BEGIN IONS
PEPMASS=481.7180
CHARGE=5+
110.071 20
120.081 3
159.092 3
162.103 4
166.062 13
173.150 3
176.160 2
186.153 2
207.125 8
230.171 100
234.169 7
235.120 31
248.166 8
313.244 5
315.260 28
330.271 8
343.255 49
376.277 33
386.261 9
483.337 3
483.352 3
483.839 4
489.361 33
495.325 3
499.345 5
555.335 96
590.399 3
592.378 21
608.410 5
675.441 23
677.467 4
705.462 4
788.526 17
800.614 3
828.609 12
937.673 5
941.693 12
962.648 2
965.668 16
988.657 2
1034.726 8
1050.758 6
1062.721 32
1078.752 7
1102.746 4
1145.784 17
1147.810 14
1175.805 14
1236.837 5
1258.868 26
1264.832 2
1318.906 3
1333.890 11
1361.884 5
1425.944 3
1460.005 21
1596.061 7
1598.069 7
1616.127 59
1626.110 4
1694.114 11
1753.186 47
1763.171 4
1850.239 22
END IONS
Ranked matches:
1. (+229.16)-IPDPHK(+229.16)LK(+229.16)LWLK(+229.16) (secure)
PTMs: a TMT 6/10/11-plex tag on the N-terminus, a TMT 6/10/11-plex tag on K6, a TMT 6/10/11-plex tag on K8 and a TMT 6/10/11-plex tag on K12 | Formula: C105[13C]16H198N22[15N]4O23 | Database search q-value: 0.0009 | Precursor neutral mass: 2403.554 Da | Stretches of unproven order: P2-D3
Annotation:
110.071,imm H
159.092,imm W
207.125,internal-PH-CO
230.171,intact tag
235.120,internal-PH
315.260,a1
343.255,b1
376.277,y1
489.361,y2
495.325,internal-HK(+229.16)
555.335,b3
592.378,internal-PHK(+229.16)
608.410,internal-HK(+229.16)L
675.441,y3
705.462,internal-PHK(+229.16)L
788.526,y4
828.609,internal-K(+229.16)LK(+229.16)
941.693,internal-K(+229.16)LK(+229.16)L
965.668,internal-HK(+229.16)LK(+229.16)
1062.721,internal-PHK(+229.16)LK(+229.16)
1145.784,y5
1175.805,internal-PHK(+229.16)LK(+229.16)L
1258.868,y6
1616.127,y7
1753.186,y8
1850.239,y9

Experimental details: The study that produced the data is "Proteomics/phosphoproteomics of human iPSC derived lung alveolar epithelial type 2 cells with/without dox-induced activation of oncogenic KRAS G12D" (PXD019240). Origin (species): Homo sapiens. Recorded for this sample: strain: iPSC line with NKX2-1 GFP and SFTPC tdTomato reporters; material: iPSC-derived alveolar epithelial type 2 cells; genotype: doxycycline-inducible KRAS G12D in AAVS1; extract: whole proteome; tmt mix: doxycycline vs vehicle. Digestion was done with trypsin. The instrument used was Q Exactive HF-X. Fragment peaks have been charge-reduced to 1+ wherever their charge could be determined.